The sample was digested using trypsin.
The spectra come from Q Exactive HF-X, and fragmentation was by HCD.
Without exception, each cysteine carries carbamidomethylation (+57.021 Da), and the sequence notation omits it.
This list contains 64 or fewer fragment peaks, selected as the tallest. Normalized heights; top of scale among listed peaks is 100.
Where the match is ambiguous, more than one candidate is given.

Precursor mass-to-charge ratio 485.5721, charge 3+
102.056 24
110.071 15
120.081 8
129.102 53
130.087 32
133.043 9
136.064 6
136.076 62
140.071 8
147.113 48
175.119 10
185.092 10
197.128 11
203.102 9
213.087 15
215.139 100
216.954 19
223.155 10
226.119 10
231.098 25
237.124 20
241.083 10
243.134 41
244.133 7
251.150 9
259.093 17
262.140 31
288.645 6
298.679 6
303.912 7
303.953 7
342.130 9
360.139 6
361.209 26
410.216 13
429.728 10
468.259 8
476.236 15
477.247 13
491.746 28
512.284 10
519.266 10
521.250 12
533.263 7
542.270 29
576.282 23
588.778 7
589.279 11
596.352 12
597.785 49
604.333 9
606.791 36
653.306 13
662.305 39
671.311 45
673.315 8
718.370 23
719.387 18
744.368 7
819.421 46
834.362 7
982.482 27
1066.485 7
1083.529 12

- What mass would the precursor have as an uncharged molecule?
  The value is 1453.694 Da, the product of (m/z − 1.00728) and 3.

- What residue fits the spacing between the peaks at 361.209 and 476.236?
  The separation is 115.027, consistent with aspartate (D) at residue mass 115.027.

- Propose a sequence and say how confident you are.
  LEETYTNKDVDK
P(correct): 99%
Competing matches: none in contention

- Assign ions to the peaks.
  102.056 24 immonium E
110.071 15 ?
120.081 8 ?
129.102 53 y1-H2O
130.087 32 y1-NH3
133.043 9 ?
136.064 6 ?
136.076 62 immonium Y
140.071 8 ?
147.113 48 y1
175.119 10 ?
185.092 10 ?
197.128 11 ?
203.102 9 internal-ET-CO
213.087 15 internal-ET-H2O
215.139 100 a2
216.954 19 ?
223.155 10 ?
226.119 10 ?
231.098 25 internal-ET
237.124 20 ?
241.083 10 internal-EE-H2O
243.134 41 b2
244.133 7 y2-H2O
251.150 9 ?
259.093 17 internal-EE
262.140 31 y2
288.645 6 ?
298.679 6 ?
303.912 7 ?
303.953 7 ?
342.130 9 internal-EET-H2O
360.139 6 internal-EET
361.209 26 y3
410.216 13 y7++
429.728 10 ?
468.259 8 ?
476.236 15 y4
477.247 13 ?
491.746 28 y8++
512.284 10 ?
519.266 10 ?
521.250 12 ?
533.263 7 y9-H2O++
542.270 29 y9++
576.282 23 ?
588.778 7 b10-NH3++
589.279 11 ?
596.352 12 ?
597.785 49 y10-H2O++
604.333 9 y5
606.791 36 y10++
653.306 13 ?
662.305 39 y11-H2O++
671.311 45 y11++
673.315 8 ?
718.370 23 y6
719.387 18 ?
744.368 7 ?
819.421 46 y7
834.362 7 b7-NH3
982.482 27 y8
1066.485 7 ?
1083.529 12 y9

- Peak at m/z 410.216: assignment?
  The ion y7++ accounts for m/z 410.216: the last 7 residues (TNKDVDK), charge 2+.

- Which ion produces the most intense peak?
  You are looking at a2 at m/z 215.139, which corresponds to the first 2 residues (LE), charge 1+, minus CO.

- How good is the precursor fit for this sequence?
  The expected m/z is 485.5718, making the error +0.6 ppm.

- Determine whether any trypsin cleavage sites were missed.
  Yes; the enzyme missed 1, after K8.